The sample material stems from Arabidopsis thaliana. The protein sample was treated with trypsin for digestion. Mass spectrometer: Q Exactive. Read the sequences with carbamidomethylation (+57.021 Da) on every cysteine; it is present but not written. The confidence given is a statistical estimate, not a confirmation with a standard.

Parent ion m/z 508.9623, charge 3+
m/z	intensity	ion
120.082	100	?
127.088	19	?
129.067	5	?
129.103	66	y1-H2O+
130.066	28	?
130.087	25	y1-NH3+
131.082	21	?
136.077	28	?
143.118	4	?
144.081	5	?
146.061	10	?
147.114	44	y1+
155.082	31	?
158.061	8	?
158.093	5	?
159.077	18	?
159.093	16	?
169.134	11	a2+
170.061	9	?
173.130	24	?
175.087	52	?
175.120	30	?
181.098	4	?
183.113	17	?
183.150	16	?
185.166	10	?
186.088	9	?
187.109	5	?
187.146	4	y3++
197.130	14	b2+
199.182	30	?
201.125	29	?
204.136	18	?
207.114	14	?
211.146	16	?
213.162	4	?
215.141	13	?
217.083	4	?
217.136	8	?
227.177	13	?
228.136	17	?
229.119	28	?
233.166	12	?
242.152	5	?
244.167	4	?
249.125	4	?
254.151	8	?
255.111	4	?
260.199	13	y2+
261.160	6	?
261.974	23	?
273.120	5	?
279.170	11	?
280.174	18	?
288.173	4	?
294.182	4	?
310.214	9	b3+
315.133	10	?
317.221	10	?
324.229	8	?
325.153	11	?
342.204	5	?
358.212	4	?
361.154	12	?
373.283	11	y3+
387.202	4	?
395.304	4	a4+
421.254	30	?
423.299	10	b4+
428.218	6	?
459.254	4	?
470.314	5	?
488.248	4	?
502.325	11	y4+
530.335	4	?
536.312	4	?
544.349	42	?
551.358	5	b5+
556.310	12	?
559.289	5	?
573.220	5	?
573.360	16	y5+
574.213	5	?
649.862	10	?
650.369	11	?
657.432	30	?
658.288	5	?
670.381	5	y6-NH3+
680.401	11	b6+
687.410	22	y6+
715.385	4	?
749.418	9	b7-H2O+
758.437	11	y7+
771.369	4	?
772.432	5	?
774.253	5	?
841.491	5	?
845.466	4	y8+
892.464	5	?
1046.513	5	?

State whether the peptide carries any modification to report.
The answer is no.

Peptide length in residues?
14 amino acid residues.

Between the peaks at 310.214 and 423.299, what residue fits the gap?
The residue matching the gap of 113.085 is leucine or isoleucine (L/I), residue mass 113.084.

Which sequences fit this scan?
* VPLIQESANAELLK: 99%

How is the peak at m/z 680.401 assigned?
The peak at m/z 680.401 is the ion b6+, which here means the first 6 residues (VPLIQE), charge 1+.

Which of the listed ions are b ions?
b2, b3, b4, b5 and b6.

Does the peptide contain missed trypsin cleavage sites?
None present.